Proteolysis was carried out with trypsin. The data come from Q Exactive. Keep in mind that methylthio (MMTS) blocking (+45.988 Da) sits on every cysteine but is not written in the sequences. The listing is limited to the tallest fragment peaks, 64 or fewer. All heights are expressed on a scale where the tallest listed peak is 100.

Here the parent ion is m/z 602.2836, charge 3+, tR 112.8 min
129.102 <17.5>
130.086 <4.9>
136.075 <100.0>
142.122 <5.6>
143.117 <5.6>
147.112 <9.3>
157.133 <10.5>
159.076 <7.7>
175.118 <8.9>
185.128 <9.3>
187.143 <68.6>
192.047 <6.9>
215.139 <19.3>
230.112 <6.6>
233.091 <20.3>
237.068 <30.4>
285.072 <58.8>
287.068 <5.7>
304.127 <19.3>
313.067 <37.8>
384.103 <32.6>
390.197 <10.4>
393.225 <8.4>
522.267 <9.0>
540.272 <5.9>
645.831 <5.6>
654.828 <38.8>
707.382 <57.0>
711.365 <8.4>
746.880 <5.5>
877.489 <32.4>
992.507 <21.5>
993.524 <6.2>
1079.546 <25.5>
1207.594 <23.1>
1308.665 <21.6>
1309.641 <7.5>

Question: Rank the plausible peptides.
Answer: YCAITGASDGIGKEFAR
How sure: 99%
Alternative assignments: -

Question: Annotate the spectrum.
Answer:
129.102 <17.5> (?)
130.086 <4.9> (?)
136.075 <100.0> (Imm-Y)
142.122 <5.6> (?)
143.117 <5.6> (?)
147.112 <9.3> (?)
157.133 <10.5> (internal AI-CO)
159.076 <7.7> (internal TG)
175.118 <8.9> (y1)
185.128 <9.3> (internal AI)
187.143 <68.6> (internal IT-CO)
192.047 <6.9> (?)
215.139 <19.3> (internal IT)
230.112 <6.6> (internal TGA)
233.091 <20.3> (?)
237.068 <30.4> (?)
285.072 <58.8> (a2)
287.068 <5.7> (?)
304.127 <19.3> (?)
313.067 <37.8> (b2)
384.103 <32.6> (b3)
390.197 <10.4> (?)
393.225 <8.4> (y3)
522.267 <9.0> (y4)
540.272 <5.9> (y10^2)
645.831 <5.6> (y13-H2O^2)
654.828 <38.8> (y13^2)
707.382 <57.0> (y6)
711.365 <8.4> (y14^2)
746.880 <5.5> (y15^2)
877.489 <32.4> (y8)
992.507 <21.5> (y9)
993.524 <6.2> (?)
1079.546 <25.5> (y10)
1207.594 <23.1> (y12)
1308.665 <21.6> (y13)
1309.641 <7.5> (?)

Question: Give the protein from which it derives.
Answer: Very-long-chain 3-oxoacyl-CoA reductase (IFA38, P38286), residues 64 to 80.